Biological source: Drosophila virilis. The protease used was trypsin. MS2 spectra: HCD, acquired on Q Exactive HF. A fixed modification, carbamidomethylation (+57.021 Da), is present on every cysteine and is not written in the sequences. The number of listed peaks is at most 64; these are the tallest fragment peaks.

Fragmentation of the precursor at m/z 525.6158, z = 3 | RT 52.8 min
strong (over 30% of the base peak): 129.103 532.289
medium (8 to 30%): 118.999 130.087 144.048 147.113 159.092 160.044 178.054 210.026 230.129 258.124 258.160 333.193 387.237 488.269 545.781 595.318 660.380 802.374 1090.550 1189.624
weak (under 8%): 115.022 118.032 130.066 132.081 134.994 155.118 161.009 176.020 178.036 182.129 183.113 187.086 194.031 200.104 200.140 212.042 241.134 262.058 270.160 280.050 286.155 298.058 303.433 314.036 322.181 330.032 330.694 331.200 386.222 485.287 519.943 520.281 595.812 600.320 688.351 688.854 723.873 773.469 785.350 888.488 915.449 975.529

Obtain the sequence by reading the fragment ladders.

Precursor (3+) at m/z 525.6158: neutral mass 1573.826 Da.

y series | from C-terminus | start H2O + H+ (19.018):
y1 147.113: +128.095 = K
y2 333.193: +186.080 = W
y4 532.289: +199.096 = maybe A + Q; order not shown
y5 660.380: +128.091 = K
y6 773.469: +113.089 = L/I
y7 888.488: +115.019 = D
y8 975.529: +87.041 = S
y9 1090.550: +115.021 = D
y10 1189.624: +99.074 = V
Last y -> MH+ (whole peptide): 385.21 = a stretch that the mass alone does not identify

b-ion ladder, read starting at the N-terminus, from a single proton (1.007):
b2 200.140: +199.133 = maybe A + K; order not shown
b3 386.222: +186.082 = W
b4 485.287: +99.065 = V
b5 600.320: +115.033 = D
b7 802.374: +202.054 = maybe D + S; order not shown
b8 915.449: +113.075 = L/I

The steps fix [gap 199.133]WVDSDLK[gap 199.096]WK, where a mass stands for residues that they leave open. I and L are not distinguished.

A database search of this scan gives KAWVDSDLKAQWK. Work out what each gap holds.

KA weighs 199.132, for the gap of 199.133.
AQ weighs 199.096, for the gap of 199.096.
The whole peptide comes to 1573.825 Da, against 1573.826 measured.

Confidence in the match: 0.99
Peak annotations: 129.103 is y1-H2O, 532.289 is y4, 159.092 is W immonium, 258.124 is internal-AW, 1090.550 is y9, 387.237 is y6++, 802.374 is b7, 660.380 is y5, 333.193 is y2, 258.160 is internal-WV-CO, 488.269 is y8++, 595.318 is y10++, 1189.624 is y10, 130.087 is y1-NH3, 147.113 is y1, 230.129 is internal-AW-CO, 545.781 is y9++, 723.873 is y12++, 773.469 is y6, 200.104 is internal-AQ, 975.529 is y8, 200.140 is b2, 183.113 is b2-NH3, 600.320 is b5, 330.694 is y5++, 520.281 is parent-NH3+++ iso1, 688.351 is y11++, 915.449 is b8, 888.488 is y7, 182.129 is b2-H2O, 322.181 is y5-NH3++, 485.287 is b4, 519.943 is parent-NH3+++, 286.155 is internal-WV, 386.222 is b3, 785.350 is b7-NH3